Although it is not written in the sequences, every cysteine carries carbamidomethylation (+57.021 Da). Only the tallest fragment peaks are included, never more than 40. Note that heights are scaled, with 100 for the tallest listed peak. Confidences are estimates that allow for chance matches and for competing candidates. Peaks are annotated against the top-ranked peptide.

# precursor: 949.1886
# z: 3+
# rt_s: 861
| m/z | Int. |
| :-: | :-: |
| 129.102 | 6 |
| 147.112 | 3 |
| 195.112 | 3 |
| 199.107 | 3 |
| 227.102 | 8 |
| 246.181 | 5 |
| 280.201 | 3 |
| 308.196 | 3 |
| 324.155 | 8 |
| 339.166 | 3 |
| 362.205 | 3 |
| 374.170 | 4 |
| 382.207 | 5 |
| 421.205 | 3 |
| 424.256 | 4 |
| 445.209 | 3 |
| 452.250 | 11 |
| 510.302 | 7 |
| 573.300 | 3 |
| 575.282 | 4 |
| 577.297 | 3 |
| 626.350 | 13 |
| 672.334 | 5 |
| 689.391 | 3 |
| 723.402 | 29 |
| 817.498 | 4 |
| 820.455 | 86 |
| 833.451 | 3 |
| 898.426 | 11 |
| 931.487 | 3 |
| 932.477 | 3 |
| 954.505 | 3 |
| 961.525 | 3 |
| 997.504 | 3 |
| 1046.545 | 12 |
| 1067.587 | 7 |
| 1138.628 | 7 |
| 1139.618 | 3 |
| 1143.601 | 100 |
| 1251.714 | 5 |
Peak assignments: 147.112 [y1 +K], 246.181 [y2 +V], 626.350 [y6], 723.402 [y7 +P], 362.205 [y7++], 820.455 [y8 +P], 1046.545 [y10 +PE], 1143.601 [y11 +P], 339.166 [b4], 452.250 [b5 +L], 833.451 [b9], 129.102 [y1-H2O], 931.487 [y9-H2O], 932.477 [y9-NH3], 424.256 [a5], 195.112 [internal PP], 199.107 [internal PE-CO], 227.102 [internal PE], 308.196 [internal PPL], 324.155 [internal PPE], 374.170 [internal PEF], 382.207 [internal LPNG], 421.205 [internal PPEP], 445.209 [internal PEFA], 510.302 [internal PNGLK], 575.282 [internal PEPPPG], 577.297 [internal PPGPEV]
Candidate peptides:
1. SGPPLPNGLKPEFALALPPEPPPGPEVK: 0.90
Modified residues: none
Intensity explained: 85%
Bond coverage: 10 of 27
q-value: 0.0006
Neutral mass: 2844.544 Da
Order taken from the database: S1-P4, P6-L9, K10-L17, P19-E20, P23-E26

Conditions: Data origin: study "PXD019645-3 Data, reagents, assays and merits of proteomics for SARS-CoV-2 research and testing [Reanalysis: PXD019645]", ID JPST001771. Cell lysates digested, peptides fractionated into many fractions (possibly stable isotope labelled), analysed by LC-MS/MS on an Orbitrap Fusion Lumos; reanalysed with MaxQuant. Conditions of this sample: material: cells. enzyme=trypsin. The measurements were made on Orbitrap Fusion Lumos.